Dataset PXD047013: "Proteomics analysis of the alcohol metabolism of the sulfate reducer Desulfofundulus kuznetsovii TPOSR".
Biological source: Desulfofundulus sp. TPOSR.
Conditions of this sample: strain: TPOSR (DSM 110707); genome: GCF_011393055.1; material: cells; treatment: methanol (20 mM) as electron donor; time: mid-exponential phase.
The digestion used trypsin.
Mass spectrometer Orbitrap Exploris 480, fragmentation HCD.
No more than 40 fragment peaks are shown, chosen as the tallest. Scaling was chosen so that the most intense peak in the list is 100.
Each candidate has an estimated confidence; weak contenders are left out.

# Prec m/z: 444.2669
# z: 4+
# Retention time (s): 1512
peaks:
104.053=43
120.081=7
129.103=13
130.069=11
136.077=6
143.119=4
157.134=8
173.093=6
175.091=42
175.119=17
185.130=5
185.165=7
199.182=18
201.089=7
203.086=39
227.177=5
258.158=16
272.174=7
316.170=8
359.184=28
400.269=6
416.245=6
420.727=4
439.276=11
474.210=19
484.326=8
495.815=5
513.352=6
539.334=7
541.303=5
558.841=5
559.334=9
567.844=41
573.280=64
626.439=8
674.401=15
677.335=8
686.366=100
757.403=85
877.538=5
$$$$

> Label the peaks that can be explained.
y1 +R: 175.119
y2 +P: 272.174
y3 +K: 400.269
y4 +L: 513.352
y5 +L: 626.439
y7 +NH: 877.538
y7^2+: 439.276
y8^2+ +I: 495.815
y9^2+ +S: 539.334
y10^2+ +G: 567.844
y13^2+ +GGV: 674.401
b2 +IL: 227.177
b6: 541.303
y10-H2O^2+: 558.841
y10-NH3^2+: 559.334
a2: 199.182

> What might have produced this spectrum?
ILAEGGVGSINHLLKPR
Estimated confidence: high
Could also be: none

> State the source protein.
5'-methylthioadenosine phosphorylase (SAMN02745219_00938, A0A1M6DJF8, Desulfofundulus thermosubterraneus), residues 95 to 111.

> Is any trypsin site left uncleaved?
It has none.